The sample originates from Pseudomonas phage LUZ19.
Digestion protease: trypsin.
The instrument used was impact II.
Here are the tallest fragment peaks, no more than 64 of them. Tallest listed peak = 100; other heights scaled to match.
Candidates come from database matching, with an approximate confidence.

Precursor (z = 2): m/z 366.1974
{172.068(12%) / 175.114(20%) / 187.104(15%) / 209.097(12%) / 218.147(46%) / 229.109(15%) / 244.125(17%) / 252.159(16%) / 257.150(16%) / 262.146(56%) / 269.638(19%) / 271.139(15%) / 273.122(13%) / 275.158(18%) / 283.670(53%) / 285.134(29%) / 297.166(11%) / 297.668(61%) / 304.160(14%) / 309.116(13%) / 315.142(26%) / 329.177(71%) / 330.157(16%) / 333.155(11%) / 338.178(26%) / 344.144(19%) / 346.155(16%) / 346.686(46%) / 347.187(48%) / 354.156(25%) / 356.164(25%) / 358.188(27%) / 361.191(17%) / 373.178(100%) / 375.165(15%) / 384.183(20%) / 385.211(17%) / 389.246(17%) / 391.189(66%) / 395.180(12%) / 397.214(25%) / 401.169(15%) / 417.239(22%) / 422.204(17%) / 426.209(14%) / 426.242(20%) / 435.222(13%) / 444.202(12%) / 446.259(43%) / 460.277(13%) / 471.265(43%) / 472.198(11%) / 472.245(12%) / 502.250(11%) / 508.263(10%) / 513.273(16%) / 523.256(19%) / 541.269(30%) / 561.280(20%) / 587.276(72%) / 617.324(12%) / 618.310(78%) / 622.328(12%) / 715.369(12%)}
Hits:
1. LGN(+0.98)VEAK: 0.99
Mods: deamidation on N3 | Precursor error: -8.0 ppm | Explained intensity: 21% | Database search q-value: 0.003 | Protein match: Major capsid protein (gp32, A9J7B7) | Protein positions: 60-66 | Protein's organism: Pseudomonas phage | Measured neutral mass: 730.380 Da | Order not shown by the fragments: A6-K7
Assignments:
  218.147 y2
  329.177 y3-H2O
  330.157 y3-NH3
  347.187 y3
  385.211 b4
  446.259 y4
  561.280 y5
  618.310 y6